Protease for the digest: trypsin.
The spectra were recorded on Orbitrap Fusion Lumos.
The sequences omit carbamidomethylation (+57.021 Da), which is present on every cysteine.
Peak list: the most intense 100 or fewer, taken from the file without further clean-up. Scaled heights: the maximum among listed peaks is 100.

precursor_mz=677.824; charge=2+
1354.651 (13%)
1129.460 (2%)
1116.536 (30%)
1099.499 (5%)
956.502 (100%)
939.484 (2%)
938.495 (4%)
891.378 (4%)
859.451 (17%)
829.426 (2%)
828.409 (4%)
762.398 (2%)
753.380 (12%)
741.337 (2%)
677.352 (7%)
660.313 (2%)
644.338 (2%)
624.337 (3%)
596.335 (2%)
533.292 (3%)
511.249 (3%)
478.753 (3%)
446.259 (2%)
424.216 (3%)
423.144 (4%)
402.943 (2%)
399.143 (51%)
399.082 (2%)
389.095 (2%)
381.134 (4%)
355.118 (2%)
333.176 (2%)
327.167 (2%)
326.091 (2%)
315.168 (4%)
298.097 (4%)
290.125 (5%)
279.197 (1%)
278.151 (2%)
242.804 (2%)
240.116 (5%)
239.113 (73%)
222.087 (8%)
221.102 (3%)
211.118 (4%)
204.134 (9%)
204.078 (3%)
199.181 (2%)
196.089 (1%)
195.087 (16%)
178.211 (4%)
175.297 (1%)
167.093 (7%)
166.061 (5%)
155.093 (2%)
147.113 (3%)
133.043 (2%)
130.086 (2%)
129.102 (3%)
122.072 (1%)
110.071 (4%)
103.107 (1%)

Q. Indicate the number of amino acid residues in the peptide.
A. 12 residues long.

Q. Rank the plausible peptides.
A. THCPPTQSLEGK
Estimated confidence: 0.99

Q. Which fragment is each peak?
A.
110.071	H immonium
129.102	y1-H2O
130.086	y1-NH3
133.043	C(cam) immonium
147.113	y1
204.134	y2
211.118	a2
221.102	b2-H2O
239.113	b2
240.116	b2 iso1
298.097	HC internal
315.168	y3-H2O
327.167	PTQ internal
333.176	y3
381.134	b3-H2O
399.143	b3
424.216	PPTQ internal
446.259	y4
478.753	y9^2
511.249	PPTQS internal
533.292	y5
624.337	PPTQSL internal
762.398	y7
859.451	y8
891.378	b8-H2O
938.495	y9-H2O
939.484	y9-NH3
956.502	y9
1099.499	y10-NH3
1116.536	y10

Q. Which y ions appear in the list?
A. y1, y2, y3, y4, y5, y7, y8, y9 and y10.

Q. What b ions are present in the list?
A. b2 and b3.

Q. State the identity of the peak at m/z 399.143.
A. m/z 399.143, ion b3, the first 3 residues (THC), charge 1+.

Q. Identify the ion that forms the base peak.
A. The identity of the m/z 956.502 peak is y9: the last 9 residues (PPTQSLEGK), charge 1+.